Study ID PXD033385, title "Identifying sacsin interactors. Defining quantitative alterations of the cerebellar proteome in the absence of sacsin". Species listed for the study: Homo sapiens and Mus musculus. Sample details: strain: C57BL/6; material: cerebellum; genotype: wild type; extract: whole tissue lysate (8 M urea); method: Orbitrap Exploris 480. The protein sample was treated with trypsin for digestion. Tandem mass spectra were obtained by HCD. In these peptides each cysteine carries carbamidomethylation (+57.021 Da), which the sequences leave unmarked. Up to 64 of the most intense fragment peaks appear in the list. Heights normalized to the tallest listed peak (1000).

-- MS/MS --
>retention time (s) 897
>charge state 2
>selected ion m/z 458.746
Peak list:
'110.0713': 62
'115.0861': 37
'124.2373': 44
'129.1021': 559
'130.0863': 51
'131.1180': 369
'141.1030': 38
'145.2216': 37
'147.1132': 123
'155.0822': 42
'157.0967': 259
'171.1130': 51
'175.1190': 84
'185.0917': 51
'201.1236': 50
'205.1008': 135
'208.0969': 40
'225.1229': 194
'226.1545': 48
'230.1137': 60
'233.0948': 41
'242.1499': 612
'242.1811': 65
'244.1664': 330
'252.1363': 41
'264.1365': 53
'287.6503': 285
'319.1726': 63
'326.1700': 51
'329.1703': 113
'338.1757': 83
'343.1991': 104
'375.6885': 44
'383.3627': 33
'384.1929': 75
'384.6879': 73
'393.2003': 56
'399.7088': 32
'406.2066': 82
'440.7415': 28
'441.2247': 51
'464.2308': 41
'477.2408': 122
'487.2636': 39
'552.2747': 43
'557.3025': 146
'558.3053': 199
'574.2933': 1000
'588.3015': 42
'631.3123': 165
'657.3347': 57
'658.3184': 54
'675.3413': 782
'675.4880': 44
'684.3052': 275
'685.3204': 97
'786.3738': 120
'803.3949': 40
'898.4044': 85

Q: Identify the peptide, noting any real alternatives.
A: LQTPASGRS
Probability: 0.99

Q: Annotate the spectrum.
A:
m/z 225.12: b2-NH3
m/z 230.11: int. QT
m/z 242.15: b2
m/z 287.65: y6++
m/z 319.17: y3
m/z 326.17: b3-NH3
m/z 329.17: y7-H2O++
m/z 338.18: y7++
m/z 343.20: b3
m/z 393.20: y8-H2O++
m/z 406.21: y4
m/z 477.24: y5
m/z 574.29: y6
m/z 657.33: y7-H2O
m/z 658.32: y7-NH3
m/z 675.34: y7
m/z 786.37: y8-NH3
m/z 803.39: y8

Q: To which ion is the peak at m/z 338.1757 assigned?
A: The annotation at m/z 338.1757 is y7++, which stands for the last 7 residues (TPASGRS), charge 2+.

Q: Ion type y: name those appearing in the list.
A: y3, y4, y5, y6, y7 and y8.

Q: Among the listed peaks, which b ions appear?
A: b2 and b3.